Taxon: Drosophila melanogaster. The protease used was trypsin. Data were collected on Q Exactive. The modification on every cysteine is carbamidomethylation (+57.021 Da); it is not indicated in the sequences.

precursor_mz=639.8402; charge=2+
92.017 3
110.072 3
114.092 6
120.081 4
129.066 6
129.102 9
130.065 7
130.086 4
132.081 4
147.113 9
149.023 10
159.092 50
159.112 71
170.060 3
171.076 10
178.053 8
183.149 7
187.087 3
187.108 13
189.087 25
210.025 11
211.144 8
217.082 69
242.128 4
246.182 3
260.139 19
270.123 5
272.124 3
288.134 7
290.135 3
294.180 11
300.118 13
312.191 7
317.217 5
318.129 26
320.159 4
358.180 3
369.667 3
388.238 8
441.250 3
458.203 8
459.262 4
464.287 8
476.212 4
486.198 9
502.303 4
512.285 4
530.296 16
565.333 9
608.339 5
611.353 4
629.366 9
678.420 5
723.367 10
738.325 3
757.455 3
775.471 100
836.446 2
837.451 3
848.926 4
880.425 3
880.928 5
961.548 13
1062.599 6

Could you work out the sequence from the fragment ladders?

Precursor m/z 639.8402, charge 2+, neutral mass 1277.666 Da.

y ladder as read from the C-terminus, with water plus a proton (19.018) as the base:
y1 147.113: +128.095 = K
y2 246.182: +99.069 = V
y3 317.217: +71.035 = A
y4 464.287: +147.070 = F
y5 565.333: +101.046 = T
y6 678.420: +113.087 = L/I
y7 775.471: +97.051 = P
y8 961.548: +186.077 = W
y9 1062.599: +101.051 = T
Spacing between the final y ion and MH+: 216.07 = perhaps D + T, or E + S (order unknown)

b ladder from the N-terminus, baseline proton = 1.007:
b2 217.082: +216.075 = perhaps D + T, or E + S (order unknown)
b3 318.129: +101.047 = T

These singly charged ions give only part of the sequence: [gap 216.075]TWPLTFAVK. Each L may be isoleucine.

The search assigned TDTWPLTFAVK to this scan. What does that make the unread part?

- TD: calculated 216.075, observed 216.075
Its calculated mass is 1277.666 Da, and the precursor gives 1277.666.

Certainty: 0.99
Peak assignments:
ion	m/z
y7	775.471
b2	217.082
W immonium	159.092
b3	318.129
a2	189.087
internal-TW-CO	260.139
internal-PLTFA	530.296
b3-H2O	300.118
y8	961.548
internal-PLT-H2O	294.180
y1-H2O	129.102
y5	565.333
y1	147.113
internal-PLTFAV	629.366
b4-H2O	486.198
y7²⁺	388.238
y4	464.287
internal-PL	211.144
internal-PLT	312.191
internal-TW	288.134
internal-PL-CO	183.149
y9	1062.599
y3	317.217
y6	678.420
internal-TW-H2O	270.123
internal-TFA	320.159
y1-NH3	130.086
F immonium	120.081
internal-PLTF	459.262
a3	290.135
y7-H2O	757.455
y2	246.182